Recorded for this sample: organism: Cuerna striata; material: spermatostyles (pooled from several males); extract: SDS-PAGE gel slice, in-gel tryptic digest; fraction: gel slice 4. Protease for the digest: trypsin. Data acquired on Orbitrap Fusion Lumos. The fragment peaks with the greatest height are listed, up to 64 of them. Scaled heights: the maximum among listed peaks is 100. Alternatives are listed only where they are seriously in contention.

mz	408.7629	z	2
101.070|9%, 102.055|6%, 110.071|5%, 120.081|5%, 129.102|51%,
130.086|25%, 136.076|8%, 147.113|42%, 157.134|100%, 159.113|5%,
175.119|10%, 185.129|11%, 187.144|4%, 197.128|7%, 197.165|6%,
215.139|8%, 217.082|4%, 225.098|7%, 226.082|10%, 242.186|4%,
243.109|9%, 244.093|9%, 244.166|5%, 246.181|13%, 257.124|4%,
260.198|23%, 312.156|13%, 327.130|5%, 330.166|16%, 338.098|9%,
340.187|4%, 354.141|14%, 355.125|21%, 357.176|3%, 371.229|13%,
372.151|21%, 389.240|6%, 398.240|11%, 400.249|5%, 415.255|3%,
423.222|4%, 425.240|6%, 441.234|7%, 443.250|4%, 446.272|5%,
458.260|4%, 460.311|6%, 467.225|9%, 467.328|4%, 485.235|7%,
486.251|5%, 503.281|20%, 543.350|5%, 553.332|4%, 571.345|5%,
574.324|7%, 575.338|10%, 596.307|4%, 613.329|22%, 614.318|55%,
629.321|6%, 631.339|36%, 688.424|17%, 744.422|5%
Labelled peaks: {"y1": 147.11, "y2": 246.18, "y4": 460.31, "y5": 575.34, "y6": 688.42, "b2": 242.19, "b4": 458.26, "b5": 571.35, "y1-H2O": 129.10, "y1-NH3": 130.09, "b3-NH3": 340.19, "b4-NH3": 441.23, "b5-H2O": 553.33, "a5": 543.35, "p-NH3^2": 400.25}
ID: KLDTIVK
P(correct): 99%
Not ruled out: nothing close
Modified residues: none; Molecular formula: C37H69N9O11; Mass error: -0.5 ppm; Bond coverage: 6 of 6; Neutral mass: 815.511 Da